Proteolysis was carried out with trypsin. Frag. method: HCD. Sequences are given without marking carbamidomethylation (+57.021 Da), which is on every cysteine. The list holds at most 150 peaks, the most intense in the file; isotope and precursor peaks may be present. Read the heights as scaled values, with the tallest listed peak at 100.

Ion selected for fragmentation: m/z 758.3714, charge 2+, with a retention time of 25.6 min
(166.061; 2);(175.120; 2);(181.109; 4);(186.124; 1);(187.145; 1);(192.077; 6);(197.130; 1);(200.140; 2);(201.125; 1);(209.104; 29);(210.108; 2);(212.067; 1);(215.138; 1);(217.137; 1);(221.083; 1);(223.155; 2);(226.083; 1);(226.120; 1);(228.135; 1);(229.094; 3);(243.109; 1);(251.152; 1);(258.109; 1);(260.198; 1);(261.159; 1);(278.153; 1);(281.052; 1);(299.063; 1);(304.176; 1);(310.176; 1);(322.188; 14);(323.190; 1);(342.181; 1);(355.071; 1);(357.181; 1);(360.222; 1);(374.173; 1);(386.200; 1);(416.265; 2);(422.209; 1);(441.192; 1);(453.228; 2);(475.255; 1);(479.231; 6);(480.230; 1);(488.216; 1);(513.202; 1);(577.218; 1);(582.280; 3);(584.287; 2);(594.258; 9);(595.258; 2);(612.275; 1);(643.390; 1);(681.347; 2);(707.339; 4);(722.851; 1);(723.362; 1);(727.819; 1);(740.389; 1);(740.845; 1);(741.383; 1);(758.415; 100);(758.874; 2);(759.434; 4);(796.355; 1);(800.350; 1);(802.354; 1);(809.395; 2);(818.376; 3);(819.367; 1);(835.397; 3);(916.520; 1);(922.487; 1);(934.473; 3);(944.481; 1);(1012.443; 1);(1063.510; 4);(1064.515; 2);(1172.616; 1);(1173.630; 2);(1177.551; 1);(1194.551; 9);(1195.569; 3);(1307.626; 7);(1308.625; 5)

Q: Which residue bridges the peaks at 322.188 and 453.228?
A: Here the gap is 131.040, a match for methionine (M) with its residue mass of 131.040.

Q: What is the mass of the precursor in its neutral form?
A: (m/z − 1.00728) × 2 = 1514.728 Da.

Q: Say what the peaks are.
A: 278.153 [y2] | 422.209 [y4] | 479.231 [y5] | 594.258 [y6] | 707.339 [y7] | 835.397 [y8] | 934.473 [y9] | 1063.510 [y10] | 1194.551 [y11] | 1307.626 [y12] | 722.851 [y13++] | 209.104 [b2] | 322.188 [b3] | 453.228 [b4] | 582.280 [b5] | 681.347 [b6] | 809.395 [b7] | 922.487 [b8] | 577.218 [y6-NH3] | 818.376 [y8-NH3] | 304.176 [b3-H2O] | 181.109 [a2] | 200.140 [internal-VQ-CO] | 223.155 [internal-HI-CO] | 228.135 [internal-VQ] | 251.152 [internal-HI] | 357.181 [internal-EVQ] | 374.173 [internal-IME] | 488.216 [internal-MEVQ] | 210.108 [b2 M+1] | 323.190 [b3 M+1] | 480.230 [y5 M+1] | 595.258 [y6 M+1] | 1064.515 [y10 M+1] | 1308.625 [y12 M+1]

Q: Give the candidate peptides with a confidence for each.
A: {"AHIMEVQIN(deam)GGSMK": "confident, 99%"}

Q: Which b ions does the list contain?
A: b2, b3, b4, b5, b6, b7 and b8.

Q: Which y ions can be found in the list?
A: y2, y4, y5, y6, y7, y8, y9, y10, y11, y12 and y13.